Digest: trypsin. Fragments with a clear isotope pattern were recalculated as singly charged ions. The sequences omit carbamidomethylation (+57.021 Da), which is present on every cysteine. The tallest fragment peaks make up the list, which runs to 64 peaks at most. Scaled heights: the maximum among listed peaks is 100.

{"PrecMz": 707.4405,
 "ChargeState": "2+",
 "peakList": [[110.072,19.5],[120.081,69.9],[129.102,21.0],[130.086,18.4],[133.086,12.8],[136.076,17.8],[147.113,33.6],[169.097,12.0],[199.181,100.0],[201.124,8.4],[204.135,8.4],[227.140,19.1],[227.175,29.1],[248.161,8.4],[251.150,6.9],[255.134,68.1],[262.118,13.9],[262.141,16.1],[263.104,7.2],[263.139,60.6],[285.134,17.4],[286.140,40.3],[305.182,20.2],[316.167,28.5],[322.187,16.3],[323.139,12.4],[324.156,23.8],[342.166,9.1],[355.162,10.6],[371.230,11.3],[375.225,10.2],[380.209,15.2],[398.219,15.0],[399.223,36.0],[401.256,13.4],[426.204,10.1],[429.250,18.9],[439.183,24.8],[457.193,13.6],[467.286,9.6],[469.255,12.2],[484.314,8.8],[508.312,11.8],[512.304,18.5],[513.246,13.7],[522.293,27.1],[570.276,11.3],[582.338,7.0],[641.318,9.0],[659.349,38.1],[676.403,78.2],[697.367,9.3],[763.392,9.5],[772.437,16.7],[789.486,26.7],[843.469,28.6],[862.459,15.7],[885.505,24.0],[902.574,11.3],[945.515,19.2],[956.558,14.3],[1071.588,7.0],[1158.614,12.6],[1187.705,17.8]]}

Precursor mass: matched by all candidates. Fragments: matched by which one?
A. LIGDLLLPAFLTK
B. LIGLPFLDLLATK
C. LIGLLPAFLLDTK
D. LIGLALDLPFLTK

A, sequence LIGDLLLPAFLTK.

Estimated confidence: confident, 99%
Peak annotations:
* 199.18 = a2
* 676.40 = y6
* 120.08 = immonium F
* 286.14 = IGD internal
* 399.22 = b4
* 147.11 = y1
* 227.18 = b2
* 316.17 = PAF internal
* 789.49 = y7
* 129.10 = y1-H2O
* 429.25 = LPAF internal
* 512.30 = b5
* 130.09 = y1-NH3
* 1187.71 = y11
* 508.31 = y4
* 902.57 = y8
* 371.23 = a4
* 484.31 = a5
* 248.16 = y2